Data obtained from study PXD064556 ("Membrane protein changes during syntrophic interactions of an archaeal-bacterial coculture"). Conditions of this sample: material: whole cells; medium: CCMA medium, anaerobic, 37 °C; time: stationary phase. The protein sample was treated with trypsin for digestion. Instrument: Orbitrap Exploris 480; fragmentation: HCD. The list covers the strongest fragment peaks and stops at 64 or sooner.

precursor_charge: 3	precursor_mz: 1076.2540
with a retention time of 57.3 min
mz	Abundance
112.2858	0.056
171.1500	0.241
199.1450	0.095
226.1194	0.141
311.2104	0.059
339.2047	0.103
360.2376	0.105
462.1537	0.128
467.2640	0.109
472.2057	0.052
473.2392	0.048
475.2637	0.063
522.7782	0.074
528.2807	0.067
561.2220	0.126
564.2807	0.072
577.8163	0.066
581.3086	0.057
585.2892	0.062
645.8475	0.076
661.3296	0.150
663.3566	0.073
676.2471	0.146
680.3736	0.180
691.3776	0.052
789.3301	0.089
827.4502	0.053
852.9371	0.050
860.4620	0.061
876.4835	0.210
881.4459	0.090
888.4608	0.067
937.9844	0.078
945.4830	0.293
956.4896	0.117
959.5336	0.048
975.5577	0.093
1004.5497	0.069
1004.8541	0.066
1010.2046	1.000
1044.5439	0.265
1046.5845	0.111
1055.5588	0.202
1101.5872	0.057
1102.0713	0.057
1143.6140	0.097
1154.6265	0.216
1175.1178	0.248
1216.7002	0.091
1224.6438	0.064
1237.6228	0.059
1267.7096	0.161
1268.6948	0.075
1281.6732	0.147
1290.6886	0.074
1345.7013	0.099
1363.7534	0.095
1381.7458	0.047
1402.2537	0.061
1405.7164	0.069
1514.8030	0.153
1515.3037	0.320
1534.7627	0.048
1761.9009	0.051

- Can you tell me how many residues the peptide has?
  A total of 31 residues.

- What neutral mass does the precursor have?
  (m/z − 1.00728) × 3 = 3225.740 Da.

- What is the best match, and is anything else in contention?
  1. VVPGALQNVFEVVIGGLEDFVVGNIGEDGRK (99%)

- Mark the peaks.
  * 171.1500 = a2+
* 199.1450 = b2+
* 226.1194 = int(PGA)
* 339.2047 = int(PGAL)
* 360.2376 = y3+
* 467.2640 = int(PGALQ)
* 473.2392 = y9++
* 475.2637 = y4+
* 522.7782 = y10++
* 581.3086 = int(PGALQN)
* 645.8475 = y12++
* 661.3296 = y6+
* 852.9371 = y16++
* 881.4459 = y17++
* 888.4608 = y8+
* 937.9844 = y18++
* 945.4830 = y9+
* 1010.2046 = y29+++
* 1044.5439 = y10+
* 1101.5872 = y21++
* 1143.6140 = y11+
* 1154.6265 = b11+
* 1175.1178 = y22++
* 1224.6438 = y23++
* 1281.6732 = y24++
* 1290.6886 = y12+
* 1345.7013 = y25++
* 1402.2537 = y26++
* 1405.7164 = y13+
* 1514.8030 = y29++
* 1515.3037 = y29++ isotope
* 1534.7627 = y14+
* 1761.9009 = y17+